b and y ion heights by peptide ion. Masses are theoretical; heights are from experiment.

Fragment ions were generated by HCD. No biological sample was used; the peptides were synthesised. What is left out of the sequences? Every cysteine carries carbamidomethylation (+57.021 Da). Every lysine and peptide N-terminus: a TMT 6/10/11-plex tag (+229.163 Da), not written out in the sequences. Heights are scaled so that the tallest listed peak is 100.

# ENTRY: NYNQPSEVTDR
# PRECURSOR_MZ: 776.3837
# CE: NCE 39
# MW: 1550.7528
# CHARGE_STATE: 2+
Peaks
(175.119, 100%) <y1>
(290.146, 8%) <y2>
(344.213, 51%) <b1>
(391.194, 9%) <y3>
(490.262, 26%) <y4>
(507.276, 26%) <b2>
(523.249, 2%) <y9^2+>
(619.305, 2%) <y5>
(621.319, 38%) <b3>
(706.337, 4%) <y6>
(749.378, 56%) <b4>
(803.389, 45%) <y7>
(931.448, 8%) <y8>
(933.463, 7%) <b6>
(1045.491, 23%) <y9>
(1062.505, 18%) <b7>
(1161.574, 5%) <b8>
(1208.554, 16%) <y10>
(1377.648, 18%) <b10>
END

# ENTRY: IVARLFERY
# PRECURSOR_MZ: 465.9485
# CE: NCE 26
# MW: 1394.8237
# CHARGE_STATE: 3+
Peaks
(182.081, 28%) <y1>
(335.234, 69%) <b4^2+>
(338.182, 30%) <y2>
(343.254, 31%) <b1>
(391.776, 13%) <b5^2+>
(442.323, 51%) <b2>
(465.310, 38%) <b6^2+>
(467.225, 38%) <y3>
(513.360, 26%) <b3>
(527.296, 15%) <y8^2+>
(529.832, 100%) <b7^2+>
(614.293, 67%) <y4>
(727.377, 64%) <y5>
END

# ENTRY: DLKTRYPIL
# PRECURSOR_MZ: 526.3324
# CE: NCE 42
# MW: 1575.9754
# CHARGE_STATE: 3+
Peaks
(132.102, 16%) <y1>
(245.186, 7%) <y2>
(342.239, 18%) <y3>
(345.197, 63%) <b1>
(408.273, 100%) <b3^2+>
(458.281, 28%) <b2>
(458.797, 36%) <b4^2+>
(505.302, 6%) <y4>
(536.848, 7%) <b5^2+>
(560.358, 10%) <y7^2+>
(616.900, 19%) <y8^2+>
(618.379, 9%) <b6^2+>
(661.403, 6%) <y5>
(666.906, 1%) <b7^2+>
(762.451, 6%) <y6>
END

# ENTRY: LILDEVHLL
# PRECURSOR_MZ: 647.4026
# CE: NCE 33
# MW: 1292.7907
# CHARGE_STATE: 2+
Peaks
(245.186, 4%) <y2>
(343.254, 4%) <b1>
(382.245, 17%) <y3>
(456.338, 4%) <b2>
(481.313, 3%) <y4>
(525.313, 100%) <b7^2+>
(569.422, 3%) <b3>
(581.855, 20%) <b8^2+>
(610.356, 1%) <y5>
(684.449, 10%) <b4>
(813.492, 24%) <b5>
(912.560, 48%) <b6>
(1049.619, 2%) <b7>
END

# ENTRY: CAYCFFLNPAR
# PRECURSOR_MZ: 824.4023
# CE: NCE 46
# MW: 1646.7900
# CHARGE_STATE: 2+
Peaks
(175.119, 73%) <y1>
(246.156, 9%) <y2>
(343.209, 28%) <y3>
(390.201, 71%) <b1>
(457.252, 12%) <y4>
(461.238, 63%) <b2>
(570.336, 9%) <y5>
(624.301, 69%) <b3>
(717.404, 10%) <y6>
(784.332, 100%) <b4>
(864.473, 10%) <y7>
(931.400, 52%) <b5>
(1024.503, 7%) <y8>
(1078.469, 18%) <b6>
(1187.567, 7%) <y9>
(1258.604, 5%) <y10>
END

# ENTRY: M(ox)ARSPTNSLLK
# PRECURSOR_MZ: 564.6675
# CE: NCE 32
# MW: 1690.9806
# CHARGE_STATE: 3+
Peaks
(302.676, 11%) <b3^2+>
(346.192, 11%) <b4^2+>
(376.276, 72%) <y1>
(489.360, 100%) <y2>
(502.263, 11%) <b7^2+>
(545.779, 17%) <b8^2+>
(602.321, 17%) <b9^2+>
(602.444, 33%) <y3>
(622.880, 11%) <y9^2+>
(658.398, 78%) <y10^2+>
(689.476, 61%) <y4>
(803.519, 17%) <y5>
(1001.619, 17%) <y7>
END

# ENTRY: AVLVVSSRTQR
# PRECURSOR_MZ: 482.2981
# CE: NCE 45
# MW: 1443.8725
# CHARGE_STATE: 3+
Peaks
(175.119, 40%) <y1>
(280.667, 1%) <y4^2+>
(301.207, 39%) <b1>
(303.178, 7%) <y2>
(324.183, 3%) <y5^2+>
(367.699, 2%) <y6^2+>
(400.276, 95%) <b2>
(404.225, 12%) <y3>
(417.233, 2%) <y7^2+>
(466.767, 3%) <y8^2+>
(513.360, 100%) <b3>
(521.335, 3%) <b8^2+>
(523.309, 5%) <y9^2+>
(572.844, 4%) <y10^2+>
(612.428, 33%) <b4>
(635.888, 3%) <b10^2+>
(647.358, 2%) <y5>
(711.497, 4%) <b5>
(734.390, 4%) <y6>
(833.459, 4%) <y7>
(932.527, 3%) <y8>
(1045.611, 2%) <y9>
END

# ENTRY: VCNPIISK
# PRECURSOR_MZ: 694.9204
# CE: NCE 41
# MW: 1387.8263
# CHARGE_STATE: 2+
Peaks
(329.239, 76%) <b1>
(376.276, 43%) <y1>
(463.308, 82%) <y2>
(489.269, 66%) <b2>
(576.392, 54%) <y3>
(603.312, 100%) <b3>
(689.476, 9%) <y4>
(700.365, 33%) <b4>
(786.529, 54%) <y5>
(813.449, 39%) <b5>
(900.572, 9%) <y6>
(926.533, 14%) <b6>
(1013.565, 4%) <b7>
(1060.602, 10%) <y7>
END